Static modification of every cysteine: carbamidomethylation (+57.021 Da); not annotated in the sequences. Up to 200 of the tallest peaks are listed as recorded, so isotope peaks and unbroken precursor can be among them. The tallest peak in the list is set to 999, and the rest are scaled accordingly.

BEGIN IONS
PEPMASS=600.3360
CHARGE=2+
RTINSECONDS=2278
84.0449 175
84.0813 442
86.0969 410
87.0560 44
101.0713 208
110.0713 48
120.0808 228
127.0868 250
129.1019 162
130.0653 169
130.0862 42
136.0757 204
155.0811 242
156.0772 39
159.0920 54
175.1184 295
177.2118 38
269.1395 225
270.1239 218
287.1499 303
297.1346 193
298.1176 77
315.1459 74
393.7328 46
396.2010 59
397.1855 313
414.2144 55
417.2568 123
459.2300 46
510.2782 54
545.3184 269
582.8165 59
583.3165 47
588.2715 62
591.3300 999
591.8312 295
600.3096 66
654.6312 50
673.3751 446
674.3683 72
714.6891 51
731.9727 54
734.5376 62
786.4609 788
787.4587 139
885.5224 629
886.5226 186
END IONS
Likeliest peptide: QWVLQQK[+114.0429]R
Conf.: 99%
Runners-up: none
Mods: a diglycine remnant of ubiquitin on K7
Formula: C53H86N18O14
Explained intensity: 68%
Backbone bonds with an ion: 6 of 7
From protein: Outer kinetochore KNL1 complex subunit ZWINT (Zwint, Q9CQU5)
Location: 161-168
Taxon: Mus musculus
Neutral mass: 1198.657 Da
Labelled peaks: 591.33 precursor-H2O++, 786.46 y5, 885.52 y6, 673.38 y4, 86.10 immonium L/I, 397.19 b3-NH3, 287.15 a2, 175.12 y1, 591.83 precursor-H2O++ isotope, 545.32 y3, 101.07 a1, 297.13 b2-H2O, 886.52 y6 isotope, 84.04 immonium Q-NH3, 787.46 y5 isotope, 417.26 y2, 298.12 b2-NH3, 315.15 b2, 396.20 b3-H2O, 414.21 b3, 510.28 b4-NH3, 159.09 immonium W, 393.73 y5++

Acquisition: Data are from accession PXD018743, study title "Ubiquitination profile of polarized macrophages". In terms of species, the sample is from Mus musculus. Sample conditions: material: macrophages; treatment: vehicle (PBS); extract: K-ε-GG ubiquitin remnant peptide enrichment. Digestion: trypsin. Measured on Q Exactive (HCD).